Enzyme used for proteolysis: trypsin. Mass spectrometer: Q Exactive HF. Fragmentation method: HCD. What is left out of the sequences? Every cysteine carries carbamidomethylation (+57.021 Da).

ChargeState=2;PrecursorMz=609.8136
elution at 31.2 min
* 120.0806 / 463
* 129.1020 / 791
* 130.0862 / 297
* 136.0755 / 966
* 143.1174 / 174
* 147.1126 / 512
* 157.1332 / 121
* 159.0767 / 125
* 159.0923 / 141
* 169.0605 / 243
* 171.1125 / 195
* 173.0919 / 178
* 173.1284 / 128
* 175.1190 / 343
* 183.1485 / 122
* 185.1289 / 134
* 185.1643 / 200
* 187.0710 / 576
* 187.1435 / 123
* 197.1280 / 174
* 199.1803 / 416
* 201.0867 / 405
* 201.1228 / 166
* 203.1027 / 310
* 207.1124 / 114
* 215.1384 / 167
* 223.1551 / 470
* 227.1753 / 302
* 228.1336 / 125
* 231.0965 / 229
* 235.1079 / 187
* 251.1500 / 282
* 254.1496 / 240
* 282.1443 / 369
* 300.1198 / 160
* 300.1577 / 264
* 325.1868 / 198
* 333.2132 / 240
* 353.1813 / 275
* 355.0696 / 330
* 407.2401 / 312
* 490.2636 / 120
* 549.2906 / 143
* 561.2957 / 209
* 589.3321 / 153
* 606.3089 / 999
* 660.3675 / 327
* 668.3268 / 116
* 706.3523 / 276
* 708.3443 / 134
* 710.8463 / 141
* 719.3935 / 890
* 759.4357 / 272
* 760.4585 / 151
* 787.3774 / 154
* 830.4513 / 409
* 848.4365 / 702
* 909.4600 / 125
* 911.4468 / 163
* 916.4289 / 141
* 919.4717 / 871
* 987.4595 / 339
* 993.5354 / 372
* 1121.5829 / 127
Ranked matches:
- EGLAELGTDSVK: 0.99
Modifications: none
Elemental formula: C51H87N13O21
Ions assigned:
  147.1126 y1 +K
  333.2132 y3 +SV
  549.2906 y5 +TD
  606.3089 y6 +G
  719.3935 y7 +L
  848.4365 y8 +E
  919.4717 y9 +A
  187.0710 b2 +EG
  300.1577 b3 +L
  129.1020 y1-H2O
  130.0862 y1-NH3
  169.0605 b2-H2O
  282.1443 b3-H2O
  353.1813 b4-H2O
  159.0767 a2